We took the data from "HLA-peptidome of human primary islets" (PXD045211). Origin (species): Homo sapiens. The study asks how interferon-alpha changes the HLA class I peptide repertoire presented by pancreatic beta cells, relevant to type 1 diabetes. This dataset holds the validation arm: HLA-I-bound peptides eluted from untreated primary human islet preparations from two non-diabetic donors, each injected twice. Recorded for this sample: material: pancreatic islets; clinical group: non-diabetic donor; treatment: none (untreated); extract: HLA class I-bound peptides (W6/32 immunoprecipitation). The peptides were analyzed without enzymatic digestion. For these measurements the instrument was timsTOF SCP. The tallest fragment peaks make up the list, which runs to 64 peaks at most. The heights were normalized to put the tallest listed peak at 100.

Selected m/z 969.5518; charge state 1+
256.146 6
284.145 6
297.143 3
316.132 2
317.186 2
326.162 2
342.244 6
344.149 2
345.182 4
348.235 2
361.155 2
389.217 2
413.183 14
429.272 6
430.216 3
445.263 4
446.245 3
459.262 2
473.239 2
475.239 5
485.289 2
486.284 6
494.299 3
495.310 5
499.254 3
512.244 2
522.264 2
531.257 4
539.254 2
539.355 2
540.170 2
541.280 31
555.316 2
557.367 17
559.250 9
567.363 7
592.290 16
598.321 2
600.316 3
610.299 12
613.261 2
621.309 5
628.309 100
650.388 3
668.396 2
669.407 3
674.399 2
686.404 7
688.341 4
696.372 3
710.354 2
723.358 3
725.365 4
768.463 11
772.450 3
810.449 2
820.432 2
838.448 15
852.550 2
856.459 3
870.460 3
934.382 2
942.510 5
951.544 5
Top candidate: PWEKSPIL
Confidence: 0.99
Next best: -
Modified residues: none
Formula: C47H72N10O12
Calculated monoisotopic mass: 968.5331 Da
Cleavages seen: 6 of 7
Taxon: Homo sapiens
Observed mass: 968.545 Da
Stretches of unproven order: P1-W2
Labelled peaks: 256.146 is a2 | 284.145 is b2 | 316.132 is int(WE) | 342.244 is y3 | 345.182 is int(EKS) | 413.183 is b3 | 429.272 is y4 | 531.257 is int(WEKS) | 539.355 is y5-H2O | 541.280 is b4 | 557.367 is y5 | 600.316 is a5 | 610.299 is b5-H2O | 628.309 is b5 | 668.396 is y6-H2O | 686.404 is y6 | 725.365 is b6 | 810.449 is a7 | 820.432 is b7-H2O | 838.448 is b7 | 951.544 is parent-H2O